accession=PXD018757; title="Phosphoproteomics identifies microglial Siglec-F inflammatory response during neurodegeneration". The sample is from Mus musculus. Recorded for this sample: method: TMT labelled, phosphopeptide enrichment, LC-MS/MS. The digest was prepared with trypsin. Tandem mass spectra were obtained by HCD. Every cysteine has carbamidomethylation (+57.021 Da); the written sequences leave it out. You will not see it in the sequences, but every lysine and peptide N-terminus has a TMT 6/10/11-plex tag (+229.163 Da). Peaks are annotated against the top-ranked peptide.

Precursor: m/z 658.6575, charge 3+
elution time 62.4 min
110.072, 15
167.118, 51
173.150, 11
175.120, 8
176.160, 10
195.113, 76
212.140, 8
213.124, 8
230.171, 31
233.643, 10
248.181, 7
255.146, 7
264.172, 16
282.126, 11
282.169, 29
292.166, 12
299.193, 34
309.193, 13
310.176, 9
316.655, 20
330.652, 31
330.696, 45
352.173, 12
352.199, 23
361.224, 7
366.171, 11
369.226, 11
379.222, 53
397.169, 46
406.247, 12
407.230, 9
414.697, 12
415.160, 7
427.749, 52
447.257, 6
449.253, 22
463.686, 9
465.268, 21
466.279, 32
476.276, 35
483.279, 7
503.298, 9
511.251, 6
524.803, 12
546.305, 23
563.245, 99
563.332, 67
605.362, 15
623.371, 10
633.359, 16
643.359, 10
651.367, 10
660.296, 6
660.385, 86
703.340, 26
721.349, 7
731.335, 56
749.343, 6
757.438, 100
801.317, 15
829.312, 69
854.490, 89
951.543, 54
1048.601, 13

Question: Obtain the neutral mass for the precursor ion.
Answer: Evaluating 3 × (m/z − 1.00728) gives 1972.951 Da.

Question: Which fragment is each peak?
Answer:
175.120: y1
369.226: y3
466.279: y4
233.643: y4^2
563.332: y5
282.169: y5^2
660.385: y6
330.696: y6^2
757.438: y7
379.222: y7^2
854.490: y8
427.749: y8^2
951.543: y9
476.276: y9^2
1048.601: y10
524.803: y10^2
397.169: b1
829.312: b5
255.146: y2-17
352.199: y3-17
449.253: y4-17
546.305: y5-17
643.359: y6-17
563.245: b3-98
660.296: b4-98
731.335: b5-98
801.317: a5
167.118: int PP-28
195.113: int PP
292.166: int PPP
230.171: tag ion

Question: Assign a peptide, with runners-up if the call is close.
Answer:
1. S(+79.97)PS(+79.97)PAPPPPPPPPPPR | very strong, 99%

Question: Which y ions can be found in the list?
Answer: y1, y3, y4, y5, y6, y7, y8, y9 and y10.

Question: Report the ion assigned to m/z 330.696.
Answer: The ion y6^2 gives the peak at m/z 330.696; it corresponds to the last 6 residues (PPPPPR), charge 2+.

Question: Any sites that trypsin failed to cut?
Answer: Missed sites: 0.